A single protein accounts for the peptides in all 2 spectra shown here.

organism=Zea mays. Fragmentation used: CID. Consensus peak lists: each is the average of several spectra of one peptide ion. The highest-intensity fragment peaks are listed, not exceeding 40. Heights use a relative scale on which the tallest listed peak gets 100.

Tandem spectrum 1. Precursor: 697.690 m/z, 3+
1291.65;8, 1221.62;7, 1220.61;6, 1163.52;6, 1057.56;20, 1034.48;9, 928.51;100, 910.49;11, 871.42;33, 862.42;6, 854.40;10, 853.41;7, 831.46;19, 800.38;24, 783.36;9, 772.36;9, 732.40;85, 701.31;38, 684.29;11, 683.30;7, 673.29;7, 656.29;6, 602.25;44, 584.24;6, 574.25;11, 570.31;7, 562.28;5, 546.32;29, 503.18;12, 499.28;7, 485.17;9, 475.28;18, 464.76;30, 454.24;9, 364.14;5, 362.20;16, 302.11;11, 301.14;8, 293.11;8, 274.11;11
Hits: {"DWSNVVVAYEPVWAIGTGK": "very strong"}
Marked peaks:
362.20 → y4
475.28 → y5
546.32 → y6
732.40 → y7
831.46 → y8
928.51 → y9
464.76 → y9^2
1057.56 → y10
1220.61 → y11
1291.65 → y12
302.11 → b2
503.18 → b4
602.25 → b5
701.31 → b6
800.38 → b7
871.42 → b8
1034.48 → b9
1163.52 → b10
910.49 → y9-H2O
485.17 → b4-H2O
584.24 → b5-H2O
683.30 → b6-H2O
684.29 → b6-NH3
783.36 → b7-NH3
853.41 → b8-H2O
854.40 → b8-NH3
274.11 → a2
574.25 → a5
293.11 → int. YE
301.14 → int. SNV
364.14 → int. AYE
454.24 → int. PVWA
1221.62 → y11 iso1

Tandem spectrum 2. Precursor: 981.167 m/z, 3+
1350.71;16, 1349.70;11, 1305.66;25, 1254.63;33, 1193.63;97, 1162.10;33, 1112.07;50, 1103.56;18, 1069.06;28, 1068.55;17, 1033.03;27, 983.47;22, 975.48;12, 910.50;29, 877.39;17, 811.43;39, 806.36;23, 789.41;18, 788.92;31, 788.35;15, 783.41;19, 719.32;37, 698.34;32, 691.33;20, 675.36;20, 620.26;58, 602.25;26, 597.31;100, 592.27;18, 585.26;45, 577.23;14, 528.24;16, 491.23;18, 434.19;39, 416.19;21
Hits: {"GGAFTGEVSAEM(ox)LVNLGVPWVILGHSER": "very strong"}
Marked peaks:
528.24 → y4
585.26 → y5
698.34 → y6
811.43 → y7
910.50 → y8
1193.63 → y10
597.31 → y10^2
1349.70 → y12
675.36 → y12^2
788.92 → y14^2
1033.03 → y18^2
1068.55 → y19^2
1112.07 → y20^2
1254.63 → y23^2
434.19 → b5
491.23 → b6
620.26 → b7
719.32 → b8
806.36 → b9
877.39 → b10
1103.56 → y20-NH3^2
416.19 → b5-H2O
602.25 → b7-H2O
788.35 → b9-H2O
592.27 → a7
691.33 → a8
975.48 → parent-NH3^3
789.41 → y14^2 iso1
1069.06 → y19^2 iso1
1350.71 → y12 iso1

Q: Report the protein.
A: Triosephosphate isomerase, cytosolic (P12863).

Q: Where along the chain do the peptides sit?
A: GGAFTGEVSAEMLVNLGVPWVILGHSER (72-99), DWSNVVVAYEPVWAIGTGK (157-175).

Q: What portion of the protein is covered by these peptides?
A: 47 of 253 residues covered (19%).